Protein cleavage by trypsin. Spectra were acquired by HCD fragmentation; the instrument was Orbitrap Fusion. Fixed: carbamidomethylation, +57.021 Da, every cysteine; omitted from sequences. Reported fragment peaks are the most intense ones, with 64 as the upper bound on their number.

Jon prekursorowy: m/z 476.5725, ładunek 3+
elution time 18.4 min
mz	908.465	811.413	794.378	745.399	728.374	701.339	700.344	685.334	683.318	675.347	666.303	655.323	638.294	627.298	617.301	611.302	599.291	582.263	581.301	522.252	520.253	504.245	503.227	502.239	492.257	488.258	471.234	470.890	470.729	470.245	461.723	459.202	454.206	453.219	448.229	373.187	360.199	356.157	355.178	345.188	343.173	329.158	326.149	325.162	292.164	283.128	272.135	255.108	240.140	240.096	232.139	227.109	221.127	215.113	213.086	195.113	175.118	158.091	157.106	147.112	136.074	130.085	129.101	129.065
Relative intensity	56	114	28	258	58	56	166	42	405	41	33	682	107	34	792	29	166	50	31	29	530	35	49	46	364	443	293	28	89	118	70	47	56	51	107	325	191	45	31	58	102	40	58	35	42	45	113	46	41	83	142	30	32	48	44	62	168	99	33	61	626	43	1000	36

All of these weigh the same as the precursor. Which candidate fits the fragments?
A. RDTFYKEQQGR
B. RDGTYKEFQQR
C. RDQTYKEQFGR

A: RDTFYKEQQGR.

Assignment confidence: near certain, 99%
Annotated peaks: 617.301 = y5, 655.323 = a5, 136.074 = imm Y, 520.253 = b4, 488.258 = y4, 683.318 = b5, 492.257 = a4, 373.187 = b3, 471.234 = y4-NH3, 745.399 = y6, 360.199 = y3, 175.118 = y1, 599.291 = y5-H2O, 232.139 = y2, 470.245 = y4-H2O, 811.413 = b6, 272.135 = b2, 343.173 = y3-NH3, 158.091 = y1-NH3, 470.729 = b7++, 461.723 = b7-H2O++, 728.374 = y6-NH3, 345.188 = a3, 908.465 = y7, 503.227 = b4-NH3, 215.113 = y2-NH3, 502.239 = b4-H2O, 255.108 = b2-NH3, 356.157 = b3-NH3, 292.164 = YK internal, 627.298 = b10++, 355.178 = b3-H2O, 470.890 = p-NH3+++, 794.378 = b6-NH3